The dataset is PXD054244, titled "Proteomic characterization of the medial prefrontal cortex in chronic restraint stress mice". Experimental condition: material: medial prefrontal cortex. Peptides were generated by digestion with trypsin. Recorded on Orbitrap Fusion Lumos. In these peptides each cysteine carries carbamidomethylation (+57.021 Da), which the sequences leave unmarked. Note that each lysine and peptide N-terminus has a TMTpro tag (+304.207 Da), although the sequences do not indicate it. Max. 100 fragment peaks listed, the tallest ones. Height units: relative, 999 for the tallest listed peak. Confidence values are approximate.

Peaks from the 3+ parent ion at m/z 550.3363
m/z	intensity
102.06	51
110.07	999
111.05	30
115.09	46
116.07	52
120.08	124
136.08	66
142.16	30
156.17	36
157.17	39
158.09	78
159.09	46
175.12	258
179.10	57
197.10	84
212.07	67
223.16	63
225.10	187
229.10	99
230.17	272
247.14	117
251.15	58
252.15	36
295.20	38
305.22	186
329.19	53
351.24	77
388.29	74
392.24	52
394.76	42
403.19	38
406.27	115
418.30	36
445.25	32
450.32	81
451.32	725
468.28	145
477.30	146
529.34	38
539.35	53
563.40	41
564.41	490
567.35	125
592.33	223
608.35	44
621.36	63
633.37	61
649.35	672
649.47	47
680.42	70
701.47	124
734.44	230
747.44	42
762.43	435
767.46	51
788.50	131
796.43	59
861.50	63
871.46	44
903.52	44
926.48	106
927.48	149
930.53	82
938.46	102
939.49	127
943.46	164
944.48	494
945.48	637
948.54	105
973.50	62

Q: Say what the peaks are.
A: 110.07: imm H, 197.10: int. SH-CO, 223.16: int. HL-CO, 225.10: int. SH, 251.15: int. HL, 305.22: cleaved tag, 351.24: y3^2, 394.76: y4^2, 406.27: b1, 451.32: y1, 477.30: b2, 529.34: y7^2, 564.41: y2, 592.33: b3, 621.36: a4, 649.35: b4, 701.47: y3, 734.44: a5, 762.43: b5, 788.50: y4, 861.50: b6, 930.53: b7-H2O, 948.54: b7

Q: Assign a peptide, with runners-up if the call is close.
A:
1. TADGIVSHLK [secure]

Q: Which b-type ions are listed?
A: b1, b2, b3, b4, b5, b6 and b7.

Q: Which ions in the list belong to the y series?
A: y1, y2, y3, y4 and y7.

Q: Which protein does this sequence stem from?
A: Protein disulfide-isomerase A3 (Pdia3, P27773), residues 120 to 129.